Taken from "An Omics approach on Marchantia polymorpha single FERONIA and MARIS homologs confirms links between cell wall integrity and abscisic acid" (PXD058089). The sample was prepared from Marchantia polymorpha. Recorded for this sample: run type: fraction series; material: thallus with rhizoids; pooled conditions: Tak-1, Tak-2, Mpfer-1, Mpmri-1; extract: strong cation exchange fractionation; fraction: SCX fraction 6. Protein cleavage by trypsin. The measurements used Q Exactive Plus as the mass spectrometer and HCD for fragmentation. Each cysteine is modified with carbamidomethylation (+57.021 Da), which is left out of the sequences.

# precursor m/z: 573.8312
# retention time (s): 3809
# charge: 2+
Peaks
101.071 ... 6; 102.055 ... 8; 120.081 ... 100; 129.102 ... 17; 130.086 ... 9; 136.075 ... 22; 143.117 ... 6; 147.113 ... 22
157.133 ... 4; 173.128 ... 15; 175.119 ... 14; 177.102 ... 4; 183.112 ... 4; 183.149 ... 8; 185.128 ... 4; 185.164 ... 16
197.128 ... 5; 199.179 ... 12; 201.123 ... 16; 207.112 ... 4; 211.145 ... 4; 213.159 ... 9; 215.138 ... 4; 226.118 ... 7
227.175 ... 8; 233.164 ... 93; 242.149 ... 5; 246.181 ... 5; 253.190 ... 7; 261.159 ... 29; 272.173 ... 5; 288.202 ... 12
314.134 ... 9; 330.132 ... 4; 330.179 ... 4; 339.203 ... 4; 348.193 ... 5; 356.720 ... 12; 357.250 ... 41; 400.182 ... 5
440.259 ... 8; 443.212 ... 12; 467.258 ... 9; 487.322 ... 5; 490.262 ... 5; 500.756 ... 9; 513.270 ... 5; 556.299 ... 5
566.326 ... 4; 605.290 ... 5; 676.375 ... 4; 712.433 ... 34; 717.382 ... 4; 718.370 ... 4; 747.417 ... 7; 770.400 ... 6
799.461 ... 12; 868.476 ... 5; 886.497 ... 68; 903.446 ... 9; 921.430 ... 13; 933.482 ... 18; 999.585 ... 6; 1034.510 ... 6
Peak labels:
m/z 147.113: y1
m/z 246.181: y2
m/z 487.322: y4
m/z 712.433: y6
m/z 356.720: y6²⁺
m/z 799.461: y7
m/z 886.497: y8
m/z 999.585: y9
m/z 261.159: b2
m/z 348.193: b3
m/z 129.102: y1-H2O
m/z 130.086: y1-NH3
m/z 330.179: b3-H2O
m/z 233.164: a2
m/z 173.128: LS-CO internal
m/z 183.112: LS-H2O internal
m/z 201.123: LS internal
m/z 226.118: PQ internal
m/z 242.149: QL internal
m/z 339.203: PQL internal
m/z 400.182: SSPQ internal
m/z 467.258: PQLQ internal
m/z 566.326: PQLQV internal
m/z 101.071: immonium Q
m/z 120.081: immonium F
Peptide call: FLSSPQLQVK
Conf.: 99%
Modified residues: none | Bonds covered: 7 of 9 | Precursor neutral mass: 1145.648 Da